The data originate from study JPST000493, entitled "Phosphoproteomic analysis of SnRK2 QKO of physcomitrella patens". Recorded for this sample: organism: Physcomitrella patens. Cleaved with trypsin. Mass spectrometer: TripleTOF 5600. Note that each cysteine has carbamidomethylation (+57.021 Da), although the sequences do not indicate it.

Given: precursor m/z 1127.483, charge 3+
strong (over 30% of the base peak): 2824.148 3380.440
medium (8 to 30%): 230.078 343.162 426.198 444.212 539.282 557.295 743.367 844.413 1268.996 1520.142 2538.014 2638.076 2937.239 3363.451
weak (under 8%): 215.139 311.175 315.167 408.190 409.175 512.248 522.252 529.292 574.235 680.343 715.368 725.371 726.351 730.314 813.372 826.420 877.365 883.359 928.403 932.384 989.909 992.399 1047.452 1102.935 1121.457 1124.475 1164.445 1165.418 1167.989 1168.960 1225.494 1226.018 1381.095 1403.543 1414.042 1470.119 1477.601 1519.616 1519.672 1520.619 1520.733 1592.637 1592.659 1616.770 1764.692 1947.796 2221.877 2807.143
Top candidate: DNLTLWTSDLQDDVGDDQGKGDDM(+15.99)RPEEAE
Conf.: 99%
Close rivals: none
Modifications: oxidation on M24 | Monoisotopic mass: 3379.4270 Da | Share of listed intensity explained: 79% | Cleavages seen: 18 of 29 | Neutral mass: 3379.427 Da | Order not fixed by the main ion series: D1-N2, Q11-D12, G15-D16, Q18-K20, G21-D22, M24-R25, P26-E30
Matched peaks: 574.235 = y5 | 877.365 = y7 | 992.399 = y8 | 1164.445 = y10 | 1477.601 = y13 | 1592.659 = y14 | 1764.692 = y16 | 932.384 = y17++ | 989.909 = y18++ | 2221.877 = y20 | 1167.989 = y21++ | 1225.494 = y22++ | 1268.996 = y23++ | 2638.076 = y24 | 2824.148 = y25 | 2937.239 = y26 | 1519.616 = y27++ | 230.078 = b2 | 343.162 = b3 | 444.212 = b4 | 557.295 = b5 | 743.367 = b6 | 844.413 = b7 | 1616.770 = b14 | 813.372 = y7-CH4SO | 928.403 = y8-CH4SO | 730.314 = y13-H2O++ | 1102.935 = y20-NH3++ | 2807.143 = y25-NH3 | 426.198 = b4-H2O | 539.282 = b5-H2O | 725.371 = b6-H2O | 726.351 = b6-NH3 | 826.420 = b7-H2O | 315.167 = a3 | 1121.457 = prec-H2O+++ | 3380.440 = prec | 215.139 = internal-LT | 512.248 = internal-RPEE